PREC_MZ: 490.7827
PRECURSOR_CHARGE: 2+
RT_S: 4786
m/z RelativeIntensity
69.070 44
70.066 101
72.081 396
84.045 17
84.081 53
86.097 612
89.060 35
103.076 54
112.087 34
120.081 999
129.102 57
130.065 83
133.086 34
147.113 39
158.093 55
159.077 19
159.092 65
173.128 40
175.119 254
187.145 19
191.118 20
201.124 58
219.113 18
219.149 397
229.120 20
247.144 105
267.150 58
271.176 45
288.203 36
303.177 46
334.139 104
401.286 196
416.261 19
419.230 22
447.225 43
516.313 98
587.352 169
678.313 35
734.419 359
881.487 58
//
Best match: VFFADILR [99%]
Precursor mass error: +1.8 ppm | Share of listed intensity explained: 83% | Cleavages seen: 7 of 7 | Neutral mass: 979.551 Da | Residues whose order the peaks leave open: none
Identified fragments: [(175.119, "y1"), (288.203, "y2"), (401.286, "y3"), (516.313, "y4"), (587.352, "y5"), (734.419, "y6"), (881.487, "y7"), (247.144, "b2"), (158.093, "y1-NH3"), (271.176, "y2-NH3"), (219.149, "a2"), (191.118, "int FA-CO"), (201.124, "int DI-CO"), (219.113, "int FA"), (229.120, "int DI"), (334.139, "int FAD"), (447.225, "int FADI"), (72.081, "imm. V"), (86.097, "imm. L/I"), (112.087, "imm. R-NH3"), (120.081, "imm. F")]

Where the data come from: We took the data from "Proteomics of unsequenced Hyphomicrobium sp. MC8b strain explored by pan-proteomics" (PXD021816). The sample analysed here came from Hyphomicrobium sp. MC8b. The sample: strain: MC8b; material: cells; medium: mineral minimal medium; time: exponential phase; genome: PRJEB40967. The peptides result from digestion with trypsin. The instrument in this experiment was Q Exactive HF.